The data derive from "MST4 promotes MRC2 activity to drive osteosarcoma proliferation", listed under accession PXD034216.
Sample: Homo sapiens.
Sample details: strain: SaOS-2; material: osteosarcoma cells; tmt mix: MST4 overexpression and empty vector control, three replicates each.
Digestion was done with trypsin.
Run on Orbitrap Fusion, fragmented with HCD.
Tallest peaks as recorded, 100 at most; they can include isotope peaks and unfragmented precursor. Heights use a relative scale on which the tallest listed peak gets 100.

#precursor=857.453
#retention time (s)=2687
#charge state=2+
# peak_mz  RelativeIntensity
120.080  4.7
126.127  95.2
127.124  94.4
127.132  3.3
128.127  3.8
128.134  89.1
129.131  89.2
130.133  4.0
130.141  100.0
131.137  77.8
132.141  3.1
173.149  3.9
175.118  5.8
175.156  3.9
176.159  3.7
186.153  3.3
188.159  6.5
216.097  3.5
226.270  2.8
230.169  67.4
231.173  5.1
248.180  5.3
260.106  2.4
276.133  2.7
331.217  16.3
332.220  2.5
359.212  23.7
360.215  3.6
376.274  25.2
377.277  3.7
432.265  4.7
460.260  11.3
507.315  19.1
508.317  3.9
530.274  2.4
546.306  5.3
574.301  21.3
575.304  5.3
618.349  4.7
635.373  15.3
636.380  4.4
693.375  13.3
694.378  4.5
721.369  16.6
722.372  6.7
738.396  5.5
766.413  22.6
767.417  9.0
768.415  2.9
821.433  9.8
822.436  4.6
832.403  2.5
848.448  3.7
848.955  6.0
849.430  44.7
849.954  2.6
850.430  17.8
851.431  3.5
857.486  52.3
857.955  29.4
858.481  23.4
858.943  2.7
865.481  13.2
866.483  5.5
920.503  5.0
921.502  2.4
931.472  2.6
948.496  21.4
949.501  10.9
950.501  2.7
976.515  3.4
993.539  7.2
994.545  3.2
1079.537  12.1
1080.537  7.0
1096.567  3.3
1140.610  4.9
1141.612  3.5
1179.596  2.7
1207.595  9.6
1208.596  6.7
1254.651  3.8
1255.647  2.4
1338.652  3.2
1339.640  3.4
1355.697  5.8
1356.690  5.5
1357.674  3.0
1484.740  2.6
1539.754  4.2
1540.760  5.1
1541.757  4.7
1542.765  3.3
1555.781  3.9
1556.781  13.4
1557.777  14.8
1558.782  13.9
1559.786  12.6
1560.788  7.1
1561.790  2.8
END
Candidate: (+229.16)-ETNFQVMQMK(+229.16) (confidence 99%)
Mods: a TMT 6/10/11-plex tag on the N-terminus and a TMT 6/10/11-plex tag on K10 | Elemental formula: C69[13C]8H126N16[15N]2O21S2 | Calculated mass: 1712.8995 Da | Intensity explained: 82% | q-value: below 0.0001 | Species: Homo sapiens | Neutral mass: 1712.891 Da
Peak identities: 120.08 (immonium F), 126.13 (reporter), 127.12 (reporter), 127.13 (reporter), 128.13 (reporter), 128.13 (reporter), 129.13 (reporter), 130.13 (reporter), 130.14 (reporter), 131.14 (reporter), 132.14 (reporter isotope), 216.10 (internal TN), 230.17 (whole tag), 231.17 (whole tag isotope), 260.11 (internal MQ), 276.13 (internal FQ), 331.22 (a1), 332.22 (a1 isotope), 359.21 (b1), 360.22 (b1 isotope), 376.27 (y1), 377.28 (y1 isotope), 432.27 (a2), 460.26 (b2), 507.32 (y2), 508.32 (y2 isotope), 546.31 (a3), 574.30 (b3), 575.30 (b3 isotope), 618.35 (y3-NH3), 635.37 (y3), 636.38 (y3 isotope), 693.38 (a4), 694.38 (a4 isotope), 721.37 (b4), 722.37 (b4 isotope), 766.41 (y4), 767.42 (y4 isotope), 768.42 (y4 2nd isotope), 821.43 (a5), 822.44 (a5 isotope), 832.40 (b5-NH3), 848.45 (p-H2O 2+), 848.96 (p-H2O 2+ isotope), 849.43 (b5), 850.43 (b5 isotope), 851.43 (b5 2nd isotope), 865.48 (y5), 866.48 (y5 isotope), 920.50 (a6), 921.50 (a6 isotope), 931.47 (b6-NH3), 948.50 (b6), 949.50 (b6 isotope), 950.50 (b6 2nd isotope), 976.52 (y6-NH3), 993.54 (y6), 994.55 (y6 isotope), 1079.54 (b7), 1080.54 (b7 isotope), 1140.61 (y7), 1141.61 (y7 isotope), 1179.60 (a8), 1207.60 (b8), 1208.60 (b8 isotope), 1254.65 (y8), 1255.65 (y8 isotope), 1355.70 (y9), 1356.69 (y9 isotope)